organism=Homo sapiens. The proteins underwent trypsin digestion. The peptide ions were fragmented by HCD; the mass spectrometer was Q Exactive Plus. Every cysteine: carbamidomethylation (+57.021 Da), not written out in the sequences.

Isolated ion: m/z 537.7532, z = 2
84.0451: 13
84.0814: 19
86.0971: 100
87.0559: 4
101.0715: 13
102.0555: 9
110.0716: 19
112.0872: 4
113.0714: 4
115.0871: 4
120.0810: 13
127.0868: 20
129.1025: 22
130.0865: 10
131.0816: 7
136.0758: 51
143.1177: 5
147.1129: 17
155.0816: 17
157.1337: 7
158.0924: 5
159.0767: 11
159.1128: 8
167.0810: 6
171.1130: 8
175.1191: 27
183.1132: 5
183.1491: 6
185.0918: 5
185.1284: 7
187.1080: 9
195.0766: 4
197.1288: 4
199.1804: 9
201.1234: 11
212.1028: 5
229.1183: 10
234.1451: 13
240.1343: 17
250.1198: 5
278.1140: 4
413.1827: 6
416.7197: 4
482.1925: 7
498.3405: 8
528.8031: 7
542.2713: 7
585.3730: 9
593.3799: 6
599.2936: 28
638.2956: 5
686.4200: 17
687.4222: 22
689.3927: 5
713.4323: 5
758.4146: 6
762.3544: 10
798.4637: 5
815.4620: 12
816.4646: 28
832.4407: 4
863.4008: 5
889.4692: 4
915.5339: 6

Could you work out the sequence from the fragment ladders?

Taking the precursor at m/z 537.7532 with its charge of 2+, we get a neutral mass of 1073.492 Da.

Here is the y series, read from the C-terminus and starting from water plus a proton (19.018):
y1 175.1191: +156.1013 = R
y? 542.2713: +367.1522 = residues left unassigned
y? 599.2936: +57.0223 = G
y? 762.3544: +163.0608 = Y
y? 863.4008: +101.0464 = T
Between the last y ion and the whole peptide (MH+): 211.10 = a mass that would fit N + P

The b series goes from the N-terminus, and its starting value is a proton (1.007):
b? 155.0816: +154.0743 = a mass that would fit G + P
b? 212.1028: +57.0212 = G

Putting the steps together: [154.0743 Da]GTYG[367.1522 Da]R. This is not a full sequence.

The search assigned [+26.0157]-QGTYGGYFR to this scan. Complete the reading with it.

154.0743: [+26.0157]-Q, 154.074 by calculation
367.1522: GYF, 367.153 by calculation
Its calculated mass is 1073.493 Da, and the precursor gives 1073.492.

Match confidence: high, 85%
Fragment assignments: 175.12 (y1), 542.27 (y4), 599.29 (y5), 762.35 (y6), 863.40 (y7), 155.08 (b1), 212.10 (b2), 158.09 (y1-NH3), 195.08 (b2-NH3), 127.09 (a1), 278.11 (internal YGG), 84.05 (imm Q-NH3), 101.07 (imm Q), 112.09 (imm R-NH3), 120.08 (imm F), 136.08 (imm Y)